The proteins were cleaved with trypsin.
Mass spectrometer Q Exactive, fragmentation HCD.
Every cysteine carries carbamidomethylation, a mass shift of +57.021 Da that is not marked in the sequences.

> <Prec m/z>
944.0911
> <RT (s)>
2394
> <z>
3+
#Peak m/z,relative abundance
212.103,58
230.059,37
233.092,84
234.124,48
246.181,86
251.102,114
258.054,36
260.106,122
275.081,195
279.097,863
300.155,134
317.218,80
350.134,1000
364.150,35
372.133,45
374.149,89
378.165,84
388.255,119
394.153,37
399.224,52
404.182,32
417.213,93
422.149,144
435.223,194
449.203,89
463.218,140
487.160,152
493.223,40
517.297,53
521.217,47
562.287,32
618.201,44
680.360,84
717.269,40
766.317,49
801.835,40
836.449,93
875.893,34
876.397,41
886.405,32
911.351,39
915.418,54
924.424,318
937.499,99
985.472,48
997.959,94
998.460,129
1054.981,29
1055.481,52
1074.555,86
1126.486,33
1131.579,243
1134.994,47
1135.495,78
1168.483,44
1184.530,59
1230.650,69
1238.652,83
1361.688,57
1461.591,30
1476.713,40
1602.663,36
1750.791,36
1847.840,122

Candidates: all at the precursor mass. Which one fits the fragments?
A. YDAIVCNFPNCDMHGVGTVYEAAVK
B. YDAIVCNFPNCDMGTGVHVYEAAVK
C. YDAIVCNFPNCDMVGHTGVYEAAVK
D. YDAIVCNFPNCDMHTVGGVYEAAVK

C
b and y ions matched: 21 for A, 20 for B, 24 for C and 21 for D.

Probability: 99%
Peak labels: internal PN 212.103, y2 246.181, a2 251.102, internal VC 260.106, internal CN 275.081, b2 279.097, internal DAI 300.155, y3 317.218, b3 350.134, internal YEA 364.150, internal PNC 372.133, internal VCN 374.149, y4 388.255, internal DAIV 399.224, internal CNF 422.149, a4 435.223, internal GVYE 449.203, b4 463.218, internal PNCD 487.160, y5 517.297, internal VCNF 521.217, b5 562.287, internal PNCDM 618.201, y6 680.360, internal PNCDMV 717.269, y8 836.449, y16(2+) 875.893, y16(2+) 13C 876.397, y17-H2O(2+) 915.418, y17(2+) 924.424, y9 937.499, y18(2+) 997.959, y18(2+) 13C 998.460, y19(2+) 1054.981, y19(2+) 13C 1055.481, y10 1074.555, y20-NH3(2+) 1126.486, y11 1131.579, y20(2+) 1134.994, y20(2+) 13C 1135.495, y21(2+) 1184.530, y12 1230.650, y13 1361.688, y14 1476.713, y16 1750.791, y17 1847.840